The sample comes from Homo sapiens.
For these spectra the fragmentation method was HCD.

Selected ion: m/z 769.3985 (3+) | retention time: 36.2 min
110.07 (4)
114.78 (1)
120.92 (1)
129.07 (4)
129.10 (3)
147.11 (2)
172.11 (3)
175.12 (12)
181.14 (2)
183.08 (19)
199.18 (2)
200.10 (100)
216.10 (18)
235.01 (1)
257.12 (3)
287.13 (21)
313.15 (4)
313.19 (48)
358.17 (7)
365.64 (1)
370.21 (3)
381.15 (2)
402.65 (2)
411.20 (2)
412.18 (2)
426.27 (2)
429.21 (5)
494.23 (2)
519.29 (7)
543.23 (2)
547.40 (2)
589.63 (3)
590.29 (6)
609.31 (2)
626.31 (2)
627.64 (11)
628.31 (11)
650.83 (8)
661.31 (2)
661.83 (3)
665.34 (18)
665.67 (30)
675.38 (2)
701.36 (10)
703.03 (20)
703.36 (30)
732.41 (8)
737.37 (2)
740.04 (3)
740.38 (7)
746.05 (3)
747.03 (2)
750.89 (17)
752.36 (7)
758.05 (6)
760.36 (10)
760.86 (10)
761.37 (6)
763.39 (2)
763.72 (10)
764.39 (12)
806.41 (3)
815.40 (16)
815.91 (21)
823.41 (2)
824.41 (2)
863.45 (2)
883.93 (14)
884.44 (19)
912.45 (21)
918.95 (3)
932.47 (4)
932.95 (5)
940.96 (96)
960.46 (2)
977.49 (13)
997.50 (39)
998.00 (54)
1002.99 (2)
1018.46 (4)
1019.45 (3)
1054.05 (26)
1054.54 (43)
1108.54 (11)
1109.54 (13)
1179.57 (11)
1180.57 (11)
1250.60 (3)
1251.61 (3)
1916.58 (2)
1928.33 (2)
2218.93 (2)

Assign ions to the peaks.
y1 = 175.12; y7 = 823.41; y11(2+) = 650.83; y12(2+) = 701.36; y13(2+) = 750.89; y14(2+) = 815.40; y15(2+) = 883.93; y16(2+) = 912.45; y17(2+) = 940.96; y18(2+) = 997.50; y19(2+) = 1054.05; y19(3+) = 703.03; b2 = 200.10; b3 = 313.19; b4 = 426.27; b8 = 806.41; b2-17 = 183.08; a2 = 172.11; precursor-18(3+) = 763.39; precursor-17(3+) = 763.72; int. GGHE = 381.15; H immonium = 110.07; y19(3+) iso1 = 703.36; y14(2+) iso1 = 815.91; y15(2+) iso1 = 884.44; y18(2+) iso1 = 998.00; y19(2+) iso1 = 1054.54

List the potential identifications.
AQIIGGHEVTPHSRPYMASVR
ID confidence: 99%
Likely co-fragmented peptide: TNAAAMNMGRPFQK (2+), giving y1 = 147.11; b2 = 216.10; b3 = 287.13; b4 = 358.17; b5 = 429.21; y4 = 519.29; y6 = 732.41; y7 = 863.45; y8 = 977.49; y9 = 1108.54; y10 = 1179.57